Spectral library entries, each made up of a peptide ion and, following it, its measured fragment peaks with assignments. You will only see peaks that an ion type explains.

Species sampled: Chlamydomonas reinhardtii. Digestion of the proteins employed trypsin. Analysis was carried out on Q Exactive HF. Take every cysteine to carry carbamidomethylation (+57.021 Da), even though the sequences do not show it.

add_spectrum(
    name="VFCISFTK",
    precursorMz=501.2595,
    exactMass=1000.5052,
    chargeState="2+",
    peak_list=[(120.081, 33, "Imm-F"), (129.102, 7, "y1-H2O"), (147.113, 5, "y1"), (219.149, 20, "a2"), (248.161, 10, "y2"), (361.152, 8, "CIS internal"), (395.227, 10, "y3"), (482.256, 52, "y4"), (595.340, 25, "y5"), (755.369, 100, "y6"), (902.437, 48, "y7")]
)
Match confidence: very strong